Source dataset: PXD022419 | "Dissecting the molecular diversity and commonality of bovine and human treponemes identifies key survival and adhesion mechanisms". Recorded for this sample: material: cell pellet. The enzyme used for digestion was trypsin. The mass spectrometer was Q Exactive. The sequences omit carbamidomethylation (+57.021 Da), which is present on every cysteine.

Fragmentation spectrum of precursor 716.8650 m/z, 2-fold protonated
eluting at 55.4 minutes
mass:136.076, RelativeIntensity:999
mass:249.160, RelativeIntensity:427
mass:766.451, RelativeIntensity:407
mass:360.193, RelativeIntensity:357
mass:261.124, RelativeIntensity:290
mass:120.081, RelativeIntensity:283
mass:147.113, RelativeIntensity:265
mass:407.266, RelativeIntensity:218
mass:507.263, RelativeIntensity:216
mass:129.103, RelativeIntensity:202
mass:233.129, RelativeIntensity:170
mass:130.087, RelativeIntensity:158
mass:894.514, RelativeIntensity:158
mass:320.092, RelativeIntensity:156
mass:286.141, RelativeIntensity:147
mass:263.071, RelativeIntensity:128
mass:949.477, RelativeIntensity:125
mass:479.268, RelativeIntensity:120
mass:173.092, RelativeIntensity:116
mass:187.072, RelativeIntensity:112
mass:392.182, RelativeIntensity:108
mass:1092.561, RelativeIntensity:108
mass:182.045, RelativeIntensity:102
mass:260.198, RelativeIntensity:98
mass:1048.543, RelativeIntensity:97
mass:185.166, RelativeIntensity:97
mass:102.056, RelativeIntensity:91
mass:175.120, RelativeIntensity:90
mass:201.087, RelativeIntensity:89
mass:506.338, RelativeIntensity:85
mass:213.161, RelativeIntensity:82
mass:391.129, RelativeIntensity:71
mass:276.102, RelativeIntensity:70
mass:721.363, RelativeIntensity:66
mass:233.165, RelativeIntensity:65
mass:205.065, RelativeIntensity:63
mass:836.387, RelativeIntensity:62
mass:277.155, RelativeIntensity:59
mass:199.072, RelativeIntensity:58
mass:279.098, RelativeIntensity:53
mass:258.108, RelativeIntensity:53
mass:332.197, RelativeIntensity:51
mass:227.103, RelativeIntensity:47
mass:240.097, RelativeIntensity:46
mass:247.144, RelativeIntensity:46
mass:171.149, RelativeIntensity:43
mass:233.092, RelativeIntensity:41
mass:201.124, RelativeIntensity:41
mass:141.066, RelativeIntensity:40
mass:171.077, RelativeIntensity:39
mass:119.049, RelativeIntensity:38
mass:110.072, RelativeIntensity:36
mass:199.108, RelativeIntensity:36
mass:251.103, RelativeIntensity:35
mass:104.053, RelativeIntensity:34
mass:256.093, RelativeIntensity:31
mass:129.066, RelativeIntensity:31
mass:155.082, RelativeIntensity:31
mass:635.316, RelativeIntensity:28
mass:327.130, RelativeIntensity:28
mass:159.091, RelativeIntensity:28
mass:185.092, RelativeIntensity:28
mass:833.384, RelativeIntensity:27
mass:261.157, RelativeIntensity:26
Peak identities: 147.113 [y1] | 260.198 [y2] | 407.266 [y3] | 506.338 [y4] | 766.451 [y6] | 894.514 [y8] | 277.155 [b2] | 392.182 [b3] | 129.103 [y1-H2O] | 130.087 [y1-NH3] | 249.160 [a2] | 129.066 [internal-GA] | 205.065 [internal-M[+15.9949]G] | 233.129 [internal-PY-CO] | 247.144 [internal-VF] | 251.103 [internal-YD-CO] | 261.124 [internal-PY] | 263.071 [internal-DM[+15.9949]] | 276.102 [internal-M[+15.9949]GA] | 279.098 [internal-YD] | 320.092 [internal-DM[+15.9949]G] | 360.193 [internal-PYV] | 391.129 [internal-DM[+15.9949]GA] | 507.263 [internal-PYVF] | 104.053 [immonium M] | 120.081 [immonium F] | 136.076 [immonium Y]
Peptide call: IYDM[+15.9949]GAPYVFIK
Posterior probability: 99%
Monoisotopic mass: 1431.7108 Da; Error: +3.2 ppm; Intensity explained: 69%; Bond coverage: 8 of 11; Protein match: pyridoxal kinase (HMPREF9195_00543, A0AA87THB8); Measured neutral mass: 1431.715 Da; Residues the ladder does not order: I1-Y2, G5-A6, P7-Y8